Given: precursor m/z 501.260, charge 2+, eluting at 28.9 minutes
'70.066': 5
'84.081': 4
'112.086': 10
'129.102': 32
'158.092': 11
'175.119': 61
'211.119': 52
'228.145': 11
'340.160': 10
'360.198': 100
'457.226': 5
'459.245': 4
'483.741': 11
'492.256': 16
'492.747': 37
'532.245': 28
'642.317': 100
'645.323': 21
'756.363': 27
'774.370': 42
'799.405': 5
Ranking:
* ARELGDNAR | 99%
Elemental formula: C39H68N16O15; Monoisotopic mass: 1000.5050 Da; Intensity explained: 90%; Backbone bonds with an ion: 6 of 8; Protein match: 3-hydroxyacyl-CoA dehydrogenase type-2 (fadBA, Q88KS5); Location: 46-54; Taxon: Pseudomonas putida; Measured neutral mass: 1000.505 Da
Ions assigned: 112.086 imm. R-NH3, 158.092 y1-NH3, 175.119 y1, 211.119 b2-NH3, 228.145 b2, 340.160 b3-NH3, 360.198 y3, 457.226 y8-NH3 2+, 492.256 parent-H2O 2+, 492.747 parent-NH3 2+, 532.245 y5, 642.317 b6, 645.323 y6, 756.363 b7, 774.370 y7

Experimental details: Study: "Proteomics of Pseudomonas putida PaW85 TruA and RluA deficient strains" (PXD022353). Sample source (organism): Pseudomonas putida KT2440. Sample conditions: strain: PaW85 (KT2440 isogenic); material: whole cells; genotype: wild type; medium: M9 glucose + casamino acids; time: mid-log phase. Cleavage enzyme: trypsin. Run on LTQ Orbitrap XL.